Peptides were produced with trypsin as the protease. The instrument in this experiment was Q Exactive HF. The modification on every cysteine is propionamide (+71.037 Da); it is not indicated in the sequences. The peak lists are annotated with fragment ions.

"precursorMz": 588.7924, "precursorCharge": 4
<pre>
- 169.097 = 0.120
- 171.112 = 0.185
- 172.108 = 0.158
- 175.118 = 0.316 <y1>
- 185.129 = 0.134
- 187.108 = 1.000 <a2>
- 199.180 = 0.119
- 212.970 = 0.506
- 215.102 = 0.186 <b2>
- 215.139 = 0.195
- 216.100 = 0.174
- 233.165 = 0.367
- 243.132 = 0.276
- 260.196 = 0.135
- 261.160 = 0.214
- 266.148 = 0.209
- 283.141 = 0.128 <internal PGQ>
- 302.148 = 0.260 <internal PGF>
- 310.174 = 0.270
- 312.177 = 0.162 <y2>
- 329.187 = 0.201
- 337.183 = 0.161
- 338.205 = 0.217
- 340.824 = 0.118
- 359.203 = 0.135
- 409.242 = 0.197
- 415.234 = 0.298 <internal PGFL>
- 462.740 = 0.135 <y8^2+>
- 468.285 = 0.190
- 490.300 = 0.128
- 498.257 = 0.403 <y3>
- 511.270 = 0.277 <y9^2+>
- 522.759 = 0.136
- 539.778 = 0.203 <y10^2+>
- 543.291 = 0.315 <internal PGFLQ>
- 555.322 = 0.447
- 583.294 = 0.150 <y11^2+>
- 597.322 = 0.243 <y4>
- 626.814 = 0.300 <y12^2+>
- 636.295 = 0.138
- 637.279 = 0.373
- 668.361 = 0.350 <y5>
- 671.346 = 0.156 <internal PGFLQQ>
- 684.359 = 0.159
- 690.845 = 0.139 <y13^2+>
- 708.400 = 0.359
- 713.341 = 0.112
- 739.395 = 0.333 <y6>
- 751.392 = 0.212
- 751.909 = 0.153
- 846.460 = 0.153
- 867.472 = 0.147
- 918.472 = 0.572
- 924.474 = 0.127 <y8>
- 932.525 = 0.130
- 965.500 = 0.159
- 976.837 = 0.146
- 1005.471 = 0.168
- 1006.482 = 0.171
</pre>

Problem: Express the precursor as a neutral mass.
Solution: The expression (m/z − 1.00728) × 4 evaluates to 2351.140 Da.

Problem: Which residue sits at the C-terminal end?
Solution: Arginine (R)

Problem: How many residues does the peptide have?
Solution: Peptide length = 22 residues.

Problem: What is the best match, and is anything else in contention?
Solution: DVPGFLQQSQSSGPGQAAVWHR
Posterior probability: 0.99

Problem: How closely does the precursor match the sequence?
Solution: By calculation the m/z is 588.7924, which means an error of -0.1 ppm.